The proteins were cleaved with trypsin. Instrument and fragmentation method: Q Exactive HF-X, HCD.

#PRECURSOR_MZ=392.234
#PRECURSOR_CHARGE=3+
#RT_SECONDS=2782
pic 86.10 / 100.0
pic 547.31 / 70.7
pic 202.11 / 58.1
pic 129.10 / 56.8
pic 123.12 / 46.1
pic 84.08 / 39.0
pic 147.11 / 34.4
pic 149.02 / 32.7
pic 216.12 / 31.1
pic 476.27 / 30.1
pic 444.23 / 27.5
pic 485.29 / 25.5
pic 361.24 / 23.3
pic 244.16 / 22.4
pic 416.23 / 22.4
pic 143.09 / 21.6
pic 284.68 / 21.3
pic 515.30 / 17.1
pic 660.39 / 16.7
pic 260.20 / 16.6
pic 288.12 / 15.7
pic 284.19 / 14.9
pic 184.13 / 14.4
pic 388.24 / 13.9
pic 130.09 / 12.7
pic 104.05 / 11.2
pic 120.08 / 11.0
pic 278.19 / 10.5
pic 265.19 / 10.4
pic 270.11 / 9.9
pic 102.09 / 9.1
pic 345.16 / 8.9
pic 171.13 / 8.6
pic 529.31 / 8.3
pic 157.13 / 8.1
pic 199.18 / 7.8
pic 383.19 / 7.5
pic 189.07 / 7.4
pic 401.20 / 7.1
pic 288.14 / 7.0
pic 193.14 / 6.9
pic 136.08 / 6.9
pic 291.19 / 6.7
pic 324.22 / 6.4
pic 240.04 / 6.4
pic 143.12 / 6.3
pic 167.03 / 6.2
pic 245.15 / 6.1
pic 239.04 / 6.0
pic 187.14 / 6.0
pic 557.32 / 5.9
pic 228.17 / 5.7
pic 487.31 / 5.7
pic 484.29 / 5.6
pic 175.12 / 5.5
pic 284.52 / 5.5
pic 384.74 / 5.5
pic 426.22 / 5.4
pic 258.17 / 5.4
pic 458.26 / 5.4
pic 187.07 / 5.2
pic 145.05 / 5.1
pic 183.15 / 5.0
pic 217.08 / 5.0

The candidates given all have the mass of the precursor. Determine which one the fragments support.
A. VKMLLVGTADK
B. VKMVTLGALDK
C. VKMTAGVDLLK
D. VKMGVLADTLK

The answer is D. How many b and y ions does each candidate match? 2 for A, 2 for B, 5 for C and 10 for D.

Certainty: 99%
Marked peaks: Imm-K-NH3 at 84.08, Imm-L/I at 86.10, Imm-M at 104.05, y1-H2O at 129.10, y1-NH3 at 130.09, y1 at 147.11, b2 at 228.17, y2 at 260.20, internal ADT at 288.12, internal MGV at 288.14, y3 at 361.24, a4 at 388.24, internal LADT at 401.20, b4 at 416.23, b9^2 at 458.26, y4 at 476.27, a5 at 487.31, b5 at 515.30, y5 at 547.31, y6 at 660.39